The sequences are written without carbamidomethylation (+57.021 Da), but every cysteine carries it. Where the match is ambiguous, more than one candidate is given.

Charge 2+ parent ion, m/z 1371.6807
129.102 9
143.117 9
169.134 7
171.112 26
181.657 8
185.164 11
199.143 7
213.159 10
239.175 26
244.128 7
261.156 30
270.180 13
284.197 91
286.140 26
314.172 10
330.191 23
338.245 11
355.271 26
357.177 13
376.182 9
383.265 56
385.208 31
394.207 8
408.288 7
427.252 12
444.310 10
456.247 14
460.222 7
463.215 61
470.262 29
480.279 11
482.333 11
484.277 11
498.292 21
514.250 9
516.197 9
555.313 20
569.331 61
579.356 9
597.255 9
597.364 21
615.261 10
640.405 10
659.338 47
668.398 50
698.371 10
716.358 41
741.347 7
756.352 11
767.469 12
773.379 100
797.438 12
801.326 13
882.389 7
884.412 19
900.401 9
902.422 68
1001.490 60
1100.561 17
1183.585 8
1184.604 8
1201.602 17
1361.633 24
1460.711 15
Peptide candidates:
* VALVVDAVEGDDVVCTVVEGGPVSDNK | 0.99
Calculated monoisotopic mass: 2741.3429 Da | Precursor mass error: +1.4 ppm | Matched intensity: 72% | Bond coverage: 20 of 26 | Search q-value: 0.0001 | Protein's organism: Mycobacterium tuberculosis | Neutral mass: 2741.347 Da
Peaks accounted for: 261.156: y2 | 376.182: y3 | 463.215: y4 | 659.338: y6 | 716.358: y7 | 773.379: y8 | 902.422: y9 | 1001.490: y10 | 1100.561: y11 | 1201.602: y12 | 1361.633: y13 | 1460.711: y14 | 171.112: b2 | 284.197: b3 | 383.265: b4 | 482.333: b5 | 597.364: b6 | 668.398: b7 | 767.469: b8 | 1183.585: b12 | 129.102: y1-H2O | 244.128: y2-NH3 | 756.352: y8-NH3 | 884.412: y9-H2O | 579.356: b6-H2O | 143.117: a2 | 355.271: a4 | 640.405: a7 | 185.164: internal LV-CO | 199.143: internal VV | 213.159: internal LV | 286.140: internal VDA | 314.172: internal VVD | 357.177: internal AVEG | 385.208: internal VVDA | 427.252: internal LVVD | 460.222: internal VVCT

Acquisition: Sample from Mycobacterium tuberculosis H37Rv. The peptides result from digestion with trypsin. The mass spectrometer used for acquisition was Orbitrap Eclipse.